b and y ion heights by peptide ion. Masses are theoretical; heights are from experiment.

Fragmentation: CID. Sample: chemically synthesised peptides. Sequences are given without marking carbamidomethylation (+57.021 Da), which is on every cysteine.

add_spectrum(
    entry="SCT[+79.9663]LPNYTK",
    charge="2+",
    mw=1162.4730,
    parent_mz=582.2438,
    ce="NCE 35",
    peak_list=[(916.33, 20.0, "b7"), (753.26, 2.0, "b6"), (735.40, 18.0, "y6"), (622.32, 100.0, "y5"), (542.17, 13.0, "b4"), (538.73, 10.0, "y8++"), (525.27, 11.0, "y4"), (429.08, 9.0, "b3"), (411.22, 7.0, "y3"), (368.21, 1.0, "y6++"), (311.66, 5.0, "y5++"), (248.07, 22.0, "b2")]
)

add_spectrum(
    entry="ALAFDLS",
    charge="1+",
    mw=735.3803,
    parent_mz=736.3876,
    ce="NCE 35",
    peak_list=[(631.34, 100.0, "b6"), (552.27, 5.0, "y5"), (518.26, 28.0, "b5"), (481.23, 6.0, "y4"), (403.23, 4.0, "b4"), (334.16, 5.0, "y3"), (256.17, 3.0, "b3")]
)

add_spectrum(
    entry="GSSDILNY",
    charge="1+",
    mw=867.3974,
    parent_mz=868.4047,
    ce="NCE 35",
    peak_list=[(724.35, 6.0, "y6"), (687.33, 77.1, "b7"), (637.32, 2.4, "y5"), (573.29, 100.0, "b6"), (522.29, 7.2, "y4"), (460.20, 53.0, "b5"), (409.21, 22.9, "y3"), (347.12, 6.0, "b4"), (296.12, 3.6, "y2")]
)

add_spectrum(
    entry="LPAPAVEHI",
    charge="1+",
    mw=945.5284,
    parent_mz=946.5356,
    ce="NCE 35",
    peak_list=[(833.45, 56.0, "y8"), (815.44, 83.0, "b8"), (736.40, 37.0, "y7"), (678.38, 24.0, "b7"), (665.36, 100.0, "y6"), (568.31, 3.0, "y5"), (549.34, 10.0, "b6"), (497.27, 6.0, "y4"), (450.27, 2.0, "b5"), (398.20, 6.0, "y3"), (282.18, 1.0, "b3"), (269.16, 3.0, "y2")]
)

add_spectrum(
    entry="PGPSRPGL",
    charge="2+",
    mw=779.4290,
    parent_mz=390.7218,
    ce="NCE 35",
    peak_list=[(683.38, 50.0, "y7"), (626.36, 72.0, "y6"), (529.31, 7.0, "y5"), (495.27, 9.0, "b5"), (442.28, 4.0, "y4"), (342.20, 7.0, "y7++"), (325.17, 2.0, "b7++"), (313.68, 100.0, "y6++"), (286.18, 10.0, "y3"), (155.08, 23.0, "b2")]
)

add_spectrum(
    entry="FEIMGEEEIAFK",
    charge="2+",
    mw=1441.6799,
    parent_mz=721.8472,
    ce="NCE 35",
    peak_list=[(1296.58, 14.0, "b11"), (1295.62, 2.0, "y11"), (1166.58, 64.0, "y10"), (1149.51, 15.0, "b10"), (1078.48, 15.0, "b9"), (1053.49, 78.0, "y9"), (965.39, 7.0, "b8"), (922.45, 100.0, "y8"), (865.43, 13.0, "y7"), (836.35, 6.0, "b7"), (736.39, 16.0, "y6"), (707.31, 11.0, "b6"), (648.31, 2.0, "y11++"), (607.34, 8.0, "y5"), (583.79, 32.0, "y10++"), (578.26, 9.0, "b5"), (527.25, 2.0, "y9++"), (521.24, 13.0, "b4"), (478.30, 6.0, "y4"), (390.20, 37.0, "b3"), (365.22, 14.0, "y3"), (294.18, 8.0, "y2"), (277.12, 45.0, "b2")]
)

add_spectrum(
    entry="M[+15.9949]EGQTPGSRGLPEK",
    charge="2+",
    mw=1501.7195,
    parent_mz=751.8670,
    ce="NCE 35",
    peak_list=[(1356.62, 8.0, "b13"), (1227.58, 5.0, "b12"), (1226.65, 4.0, "y12"), (1169.63, 3.0, "y11"), (1130.53, 93.0, "b11"), (1041.57, 26.0, "y10"), (1017.44, 3.0, "b10"), (960.42, 8.0, "b9"), (940.52, 100.0, "y9"), (843.47, 5.0, "y8"), (786.45, 3.0, "y7"), (717.29, 2.0, "b7"), (699.41, 7.0, "y6"), (678.81, 11.0, "b13++"), (660.27, 9.0, "b6"), (614.29, 61.0, "b12++"), (585.32, 1.0, "y11++"), (565.77, 4.0, "b11++"), (563.21, 15.0, "b5"), (543.31, 11.0, "y5"), (521.29, 4.0, "y10++"), (509.22, 3.0, "b10++"), (486.29, 2.0, "y4"), (480.71, 2.0, "b9++"), (470.76, 4.0, "y9++"), (462.17, 10.0, "b4"), (373.21, 62.0, "y3"), (334.11, 5.0, "b3"), (277.09, 6.0, "b2"), (276.16, 2.0, "y2")]
)